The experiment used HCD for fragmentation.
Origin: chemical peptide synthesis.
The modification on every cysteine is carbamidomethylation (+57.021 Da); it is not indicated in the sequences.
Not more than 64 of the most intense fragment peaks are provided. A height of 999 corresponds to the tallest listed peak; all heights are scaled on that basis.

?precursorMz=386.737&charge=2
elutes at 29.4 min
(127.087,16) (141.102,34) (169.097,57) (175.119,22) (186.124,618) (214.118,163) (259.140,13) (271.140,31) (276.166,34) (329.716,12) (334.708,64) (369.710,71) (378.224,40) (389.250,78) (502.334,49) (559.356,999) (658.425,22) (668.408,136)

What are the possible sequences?
NVGLLTR
Probability: 99%
Competing matches: n/a

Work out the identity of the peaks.
175.119	y1
186.124	a2
214.118	b2
259.140	y2-NH3
271.140	b3
276.166	y2
329.716	y6++
378.224	precursor-NH3++
389.250	y3
502.334	y4
559.356	y5
658.425	y6

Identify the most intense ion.
m/z 559.356 is identified as y5, representing the last 5 residues (GLLTR), charge 1+.

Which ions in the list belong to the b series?
b2 and b3.

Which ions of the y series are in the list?
y1, y2, y3, y4, y5 and y6.

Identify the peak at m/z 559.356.
The identity of the m/z 559.356 peak is y5: the last 5 residues (GLLTR), charge 1+.